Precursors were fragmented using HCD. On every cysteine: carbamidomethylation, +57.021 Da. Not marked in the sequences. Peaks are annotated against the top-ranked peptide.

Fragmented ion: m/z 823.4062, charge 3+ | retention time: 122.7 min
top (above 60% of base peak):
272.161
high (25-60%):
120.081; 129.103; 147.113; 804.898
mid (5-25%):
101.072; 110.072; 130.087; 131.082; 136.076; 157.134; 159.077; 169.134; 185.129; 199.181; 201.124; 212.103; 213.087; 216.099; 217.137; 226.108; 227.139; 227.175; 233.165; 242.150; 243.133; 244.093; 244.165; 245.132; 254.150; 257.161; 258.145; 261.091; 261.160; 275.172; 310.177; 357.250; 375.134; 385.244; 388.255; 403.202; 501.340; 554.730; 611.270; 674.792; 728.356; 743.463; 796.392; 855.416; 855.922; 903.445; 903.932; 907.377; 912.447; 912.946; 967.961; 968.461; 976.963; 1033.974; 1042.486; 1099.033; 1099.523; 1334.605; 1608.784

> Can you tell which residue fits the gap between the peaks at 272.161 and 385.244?
Difference 113.083, in line with leucine or isoleucine (L/I) (residue mass 113.084).

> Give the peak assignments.
147.113 = y1, 275.172 = y2, 388.255 = y3, 501.340 = y4, 743.463 = y6, 1608.784 = y14, 804.898 = y14++, 855.416 = y15++, 912.447 = y16++, 976.963 = y17++, 1042.486 = y18++, 1099.033 = y19++, 159.077 = b2, 272.161 = b3, 385.244 = b4, 129.103 = y1-H2O, 130.087 = y1-NH3, 257.161 = y2-H2O, 258.145 = y2-NH3, 796.392 = y14-NH3++, 903.445 = y16-H2O++, 903.932 = y16-NH3++, 967.961 = y17-H2O++, 968.461 = y17-NH3++, 1033.974 = y18-NH3++, 254.150 = b3-H2O, 131.082 = a2, 244.165 = a3, 357.250 = a4, 157.134 = int AI-CO, 185.129 = int AI, 199.181 = int IL-CO, 216.099 = int NT, 217.137 = int LM-CO, 227.175 = int IL, 242.150 = int LQ, 243.133 = int IE, 244.093 = int EN, 245.132 = int LM, 261.091 = int ME, 375.134 = int MEN, 101.072 = immonium Q, 110.072 = immonium H, 855.922 = y15++ iso1, 912.946 = y16++ iso1

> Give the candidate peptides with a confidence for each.
SAILMENTPGSENHEDIELLQK (0.99)

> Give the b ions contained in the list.
b2, b3 and b4.